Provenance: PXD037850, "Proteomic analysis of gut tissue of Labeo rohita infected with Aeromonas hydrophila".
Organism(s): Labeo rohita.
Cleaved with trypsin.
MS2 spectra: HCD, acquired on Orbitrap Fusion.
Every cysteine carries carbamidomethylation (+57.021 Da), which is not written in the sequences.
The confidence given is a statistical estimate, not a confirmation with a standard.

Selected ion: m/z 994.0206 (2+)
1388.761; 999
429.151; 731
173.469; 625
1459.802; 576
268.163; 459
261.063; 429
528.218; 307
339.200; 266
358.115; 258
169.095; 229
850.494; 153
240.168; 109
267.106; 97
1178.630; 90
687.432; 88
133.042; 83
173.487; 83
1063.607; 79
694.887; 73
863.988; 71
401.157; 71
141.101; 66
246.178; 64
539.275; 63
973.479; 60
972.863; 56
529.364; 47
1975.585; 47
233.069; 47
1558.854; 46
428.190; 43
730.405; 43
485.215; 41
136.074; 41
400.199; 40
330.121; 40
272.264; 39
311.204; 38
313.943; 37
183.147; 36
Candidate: [+43.0058]-GCPAVAPIDNVYGTLGLVK, probability 90%
Elemental formula: C88H143N23O27S
Calculated mass: 1986.0244 Da
Matched intensity: 80%
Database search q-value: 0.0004
Fragment annotation:
1388.761	y13
429.151	b4
1459.802	y14
268.163	int(PAV)
261.063	b2
528.218	b5
339.200	int(PAVA)
358.115	b3
169.095	int(PA)
850.494	y8
1178.630	y11
687.432	y7
133.042	Imm-C(cam)
1063.607	y10
694.887	y13++
863.988	y17++
401.157	a4
141.101	int(PA-CO)
246.178	y2
539.275	int(PIDNV)
529.364	y5
233.069	a2
428.190	int(CPAV)
730.405	y14++
136.074	Imm-Y
330.121	a3